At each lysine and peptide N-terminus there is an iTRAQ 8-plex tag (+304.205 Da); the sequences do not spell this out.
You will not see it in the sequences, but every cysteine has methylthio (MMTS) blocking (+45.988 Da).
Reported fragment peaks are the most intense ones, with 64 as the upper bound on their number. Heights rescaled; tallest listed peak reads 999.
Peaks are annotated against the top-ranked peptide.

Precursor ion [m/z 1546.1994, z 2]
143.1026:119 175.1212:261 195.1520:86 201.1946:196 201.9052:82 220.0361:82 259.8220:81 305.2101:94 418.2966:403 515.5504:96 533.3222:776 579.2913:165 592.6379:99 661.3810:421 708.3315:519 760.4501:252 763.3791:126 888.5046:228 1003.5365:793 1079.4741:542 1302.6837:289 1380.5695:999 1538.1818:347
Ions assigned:
175.1212 y1 +R
579.2913 y4 +FQE
708.3315 y5 +E
1079.4741 y9
1380.5695 y12 +GED
418.2966 b1 +L
533.3222 b2 +D
661.3810 b3 +Q
760.4501 b4 +V
888.5046 b5 +Q
1003.5365 b6 +D
1302.6837 b8 +WL
305.2101 tag ion
Sequences that fit:
- LDQVQDWLYMDGEDANADEFQER - 99%
Modifications: only the fixed ones
Elemental formula: C126[13C]7H195N34[15N]O48S
Theoretical neutral mass: 3090.3820 Da
Intensity explained: 81%
Bonds covered: 12 of 22
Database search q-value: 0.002
Precursor neutral mass: 3090.384 Da

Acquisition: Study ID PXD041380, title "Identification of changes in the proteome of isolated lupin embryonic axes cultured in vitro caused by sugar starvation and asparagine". The study's record names Lupinus albus and Lupinus mutabilis. Experimental condition: material: embryonic axes; time: 96 h in vitro culture; medium: Heller medium. The peptides come from proteins digested with trypsin. The data come from Q Exactive.